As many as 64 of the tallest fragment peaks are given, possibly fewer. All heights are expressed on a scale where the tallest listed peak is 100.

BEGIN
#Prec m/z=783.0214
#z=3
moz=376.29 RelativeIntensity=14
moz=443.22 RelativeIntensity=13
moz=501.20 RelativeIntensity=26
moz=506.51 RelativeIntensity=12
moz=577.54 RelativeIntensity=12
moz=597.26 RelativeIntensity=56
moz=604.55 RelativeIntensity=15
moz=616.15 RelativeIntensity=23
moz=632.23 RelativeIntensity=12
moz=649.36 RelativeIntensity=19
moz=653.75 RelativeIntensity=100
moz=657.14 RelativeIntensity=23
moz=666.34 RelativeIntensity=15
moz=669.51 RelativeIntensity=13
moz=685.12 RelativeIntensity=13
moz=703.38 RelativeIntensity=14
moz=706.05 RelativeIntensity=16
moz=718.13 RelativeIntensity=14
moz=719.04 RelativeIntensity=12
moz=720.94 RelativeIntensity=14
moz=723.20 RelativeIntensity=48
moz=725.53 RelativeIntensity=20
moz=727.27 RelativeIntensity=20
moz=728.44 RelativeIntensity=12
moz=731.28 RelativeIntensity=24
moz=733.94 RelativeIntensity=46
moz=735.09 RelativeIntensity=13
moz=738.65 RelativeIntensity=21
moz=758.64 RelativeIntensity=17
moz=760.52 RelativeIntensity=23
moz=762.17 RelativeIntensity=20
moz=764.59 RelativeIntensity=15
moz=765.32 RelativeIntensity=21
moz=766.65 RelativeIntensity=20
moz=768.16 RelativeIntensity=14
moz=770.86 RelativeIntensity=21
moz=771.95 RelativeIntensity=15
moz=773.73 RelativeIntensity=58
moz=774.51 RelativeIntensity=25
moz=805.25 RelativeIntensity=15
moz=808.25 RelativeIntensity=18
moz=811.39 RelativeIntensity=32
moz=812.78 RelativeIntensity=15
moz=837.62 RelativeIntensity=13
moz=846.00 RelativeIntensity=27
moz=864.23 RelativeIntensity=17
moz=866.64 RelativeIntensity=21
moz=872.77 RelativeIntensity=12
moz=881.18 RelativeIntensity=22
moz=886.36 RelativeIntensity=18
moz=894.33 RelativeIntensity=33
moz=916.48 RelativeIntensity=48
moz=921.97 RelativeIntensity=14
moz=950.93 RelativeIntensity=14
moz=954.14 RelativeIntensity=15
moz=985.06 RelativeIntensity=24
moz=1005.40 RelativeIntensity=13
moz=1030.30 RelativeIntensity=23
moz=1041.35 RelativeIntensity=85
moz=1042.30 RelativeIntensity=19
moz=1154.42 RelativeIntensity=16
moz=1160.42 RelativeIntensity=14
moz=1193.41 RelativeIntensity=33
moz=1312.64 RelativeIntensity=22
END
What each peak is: 501.20: y3 +YYR; 616.15: y4 +D; 894.33: y6 +DY; 1041.35: y7 +F; 1154.42: y8 +I; 731.28: y11 2+ +SGY; 812.78: y12 2+ +Y; 723.20: b5; 886.36: b6 +Y; 1030.30: b8 +SG; 1193.41: b9 +Y; 597.26: b9 2+; 653.75: b10 2+ +I; 727.27: b11 2+ +F; 1005.40: b15 2+; 762.17: y5-NH3; 1042.30: y7 M+1
Leading candidate: [+229.1629]-AAS[+79.9663]AIYSGYIFDYDYYR (95%)
Elemental formula: C105[13C]4H149N21[15N]O34P | Calculated mass: 2346.0449 Da | Mass error: -1.1 ppm | Matched intensity: 39% | Organism: Homo sapiens | Order not fixed by the main ion series: A1-I5, S7-G8, D12-Y13, Y16-R17

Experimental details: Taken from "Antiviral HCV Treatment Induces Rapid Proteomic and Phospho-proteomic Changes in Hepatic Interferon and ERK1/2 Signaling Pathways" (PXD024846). Source species: Homo sapiens. Sample details: material: liver biopsy; clinical group: chronic hepatitis C virus infection; treatment: before and after direct-acting antiviral therapy mixed in TMT plex. What were the spectra measured on? Orbitrap Fusion. Fragment m/z values are accurate only to about 0.5.